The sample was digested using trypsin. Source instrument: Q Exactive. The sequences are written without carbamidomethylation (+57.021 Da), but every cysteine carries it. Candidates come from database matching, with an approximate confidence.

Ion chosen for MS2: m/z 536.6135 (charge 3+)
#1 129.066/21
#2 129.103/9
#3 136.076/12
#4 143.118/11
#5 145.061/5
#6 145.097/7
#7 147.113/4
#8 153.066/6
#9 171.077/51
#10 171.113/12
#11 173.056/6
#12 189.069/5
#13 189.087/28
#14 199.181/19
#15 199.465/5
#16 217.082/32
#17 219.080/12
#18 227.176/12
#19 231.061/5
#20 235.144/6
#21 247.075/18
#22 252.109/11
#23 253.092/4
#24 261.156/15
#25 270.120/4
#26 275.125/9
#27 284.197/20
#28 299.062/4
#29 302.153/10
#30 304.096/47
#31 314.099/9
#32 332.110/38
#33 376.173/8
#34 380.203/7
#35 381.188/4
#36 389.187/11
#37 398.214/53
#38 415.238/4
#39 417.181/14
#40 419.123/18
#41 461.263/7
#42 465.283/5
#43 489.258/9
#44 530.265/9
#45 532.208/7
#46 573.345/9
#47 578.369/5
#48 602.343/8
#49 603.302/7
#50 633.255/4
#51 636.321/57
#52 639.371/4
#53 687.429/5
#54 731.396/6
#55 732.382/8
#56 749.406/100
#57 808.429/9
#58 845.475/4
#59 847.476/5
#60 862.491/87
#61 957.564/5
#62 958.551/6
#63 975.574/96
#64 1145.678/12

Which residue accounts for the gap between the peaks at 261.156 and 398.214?
The residue mass of histidine (H) is 137.059, which matches the gap of 137.058.

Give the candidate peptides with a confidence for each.
TDDMGILIITHHNK (confident, 99%)

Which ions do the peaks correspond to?
129.103: y1-H2O | 143.118: internal-GI-CO | 147.113: y1 | 171.113: internal-GI | 189.069: internal-MG | 189.087: a2 | 199.181: internal-IL-CO | 217.082: b2 | 219.080: internal-DM-CO | 227.176: internal-IL | 231.061: internal-DD | 247.075: internal-DM | 252.109: internal-HN | 261.156: y2 | 275.125: internal-HH | 284.197: internal-GIL | 302.153: internal-MGI | 304.096: internal-DMG | 314.099: b3-H2O | 332.110: b3 | 376.173: internal-THH | 380.203: y3-H2O | 381.188: y3-NH3 | 398.214: y3 | 415.238: internal-MGIL | 417.181: internal-DMGI | 419.123: internal-DDMG | 465.283: internal-IITH | 489.258: internal-ITHH | 573.345: y10++ | 633.255: b6 | 636.321: y5 | 731.396: y6-H2O | 732.382: y6-NH3 | 749.406: y6 | 862.491: y7 | 957.564: y8-H2O | 958.551: y8-NH3 | 975.574: y8 | 1145.678: y10

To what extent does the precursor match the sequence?
That is an error of +3.1 ppm, since the calculated m/z is 536.6119.

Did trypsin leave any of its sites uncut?
No missed sites.

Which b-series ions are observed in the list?
b2, b3 and b6.